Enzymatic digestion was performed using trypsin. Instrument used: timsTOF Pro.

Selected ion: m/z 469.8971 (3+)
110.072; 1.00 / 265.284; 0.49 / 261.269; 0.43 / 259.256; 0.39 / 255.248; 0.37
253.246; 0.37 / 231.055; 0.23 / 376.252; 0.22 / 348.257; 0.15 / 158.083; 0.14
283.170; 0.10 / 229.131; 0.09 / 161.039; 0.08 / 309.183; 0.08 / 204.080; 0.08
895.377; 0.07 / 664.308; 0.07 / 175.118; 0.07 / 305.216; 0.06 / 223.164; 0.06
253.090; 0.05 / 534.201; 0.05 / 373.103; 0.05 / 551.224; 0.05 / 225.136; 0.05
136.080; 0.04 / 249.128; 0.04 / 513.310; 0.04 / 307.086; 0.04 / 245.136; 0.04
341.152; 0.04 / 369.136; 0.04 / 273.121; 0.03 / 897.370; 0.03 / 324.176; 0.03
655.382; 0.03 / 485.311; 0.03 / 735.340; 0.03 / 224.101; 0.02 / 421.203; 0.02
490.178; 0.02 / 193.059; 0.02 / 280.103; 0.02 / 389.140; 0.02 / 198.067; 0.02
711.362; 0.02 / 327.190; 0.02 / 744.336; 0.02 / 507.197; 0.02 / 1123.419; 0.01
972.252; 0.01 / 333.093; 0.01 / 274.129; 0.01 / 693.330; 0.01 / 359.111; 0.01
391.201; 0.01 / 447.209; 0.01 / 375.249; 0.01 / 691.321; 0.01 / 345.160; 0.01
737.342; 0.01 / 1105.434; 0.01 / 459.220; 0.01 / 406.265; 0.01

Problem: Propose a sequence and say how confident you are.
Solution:
#1 [TMTpro]-AHC[Carbamidomethyl]AIC[Carbamidomethyl]TDR - 0.99

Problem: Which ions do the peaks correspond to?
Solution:
imm(H)	110.072
b1	376.252
a1	348.257
y7	895.377
y5	664.308
y1	175.118
whole tag	305.216
y4-NH3	534.201
y4	551.224
b2	513.310
internal HC[Carbamidomethyl]A	369.136
y2-NH3	273.121
a2	485.311
y6	735.340
internal C[Carbamidomethyl]AI	345.160

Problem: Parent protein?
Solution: Protein kinase C (Prkci, A0A8C2LDE5), residues 152 to 160 (not unique: other genes encoding it, 1).

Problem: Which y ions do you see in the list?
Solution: y1, y4, y5, y6 and y7.

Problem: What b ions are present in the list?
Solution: b1 and b2.